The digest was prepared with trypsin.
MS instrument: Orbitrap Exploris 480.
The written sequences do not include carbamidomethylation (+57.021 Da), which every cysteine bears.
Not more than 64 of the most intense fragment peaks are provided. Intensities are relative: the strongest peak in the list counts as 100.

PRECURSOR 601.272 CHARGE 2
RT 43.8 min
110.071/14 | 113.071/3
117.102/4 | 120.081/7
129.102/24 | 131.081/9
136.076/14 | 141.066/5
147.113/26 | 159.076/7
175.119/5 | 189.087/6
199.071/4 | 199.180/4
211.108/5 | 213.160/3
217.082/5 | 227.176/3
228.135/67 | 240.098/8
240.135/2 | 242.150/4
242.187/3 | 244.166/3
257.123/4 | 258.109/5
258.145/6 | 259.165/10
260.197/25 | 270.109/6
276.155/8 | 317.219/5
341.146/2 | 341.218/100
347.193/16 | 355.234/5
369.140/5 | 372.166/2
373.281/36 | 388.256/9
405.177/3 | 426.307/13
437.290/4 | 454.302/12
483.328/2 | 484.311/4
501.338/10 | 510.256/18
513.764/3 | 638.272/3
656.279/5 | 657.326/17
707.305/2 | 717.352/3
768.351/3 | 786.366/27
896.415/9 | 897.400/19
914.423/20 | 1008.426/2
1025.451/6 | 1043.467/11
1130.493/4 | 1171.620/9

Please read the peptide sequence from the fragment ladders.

The precursor at m/z 601.272 with charge 2+ has a neutral mass of 1200.529 Da.

The y series is read from the C-terminus and starts from water plus a proton (19.018):
y1 147.113: +128.095 = K
y2 276.155: +129.042 = E
y3 347.193: +71.038 = A
y4 510.256: +163.063 = Y
y5 657.326: +147.070 = F
y6 786.366: +129.040 = E
y7 914.423: +128.057 = Q
y8 1043.467: +129.044 = E
y9 1130.493: +87.026 = S
Subtracting the last y ion from MH+: 71.04 = A

Result: ASEQEFYAEK, 1200.530 Da (calculated).

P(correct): 0.99
Ion assignments: Imm-F (120.081); y1-H2O (129.102); a2 (131.081); Imm-Y (136.076); b2-H2O (141.066); y1 (147.113); b2 (159.076); y2-H2O (258.145); b3-H2O (270.109); y2 (276.155); y3 (347.193); int. QEF (405.177); y4 (510.256); y5 (657.326); y6-H2O (768.351); y6 (786.366); y7-H2O (896.415); y7-NH3 (897.400); y7 (914.423); y8-H2O (1025.451); y8 (1043.467); y9 (1130.493)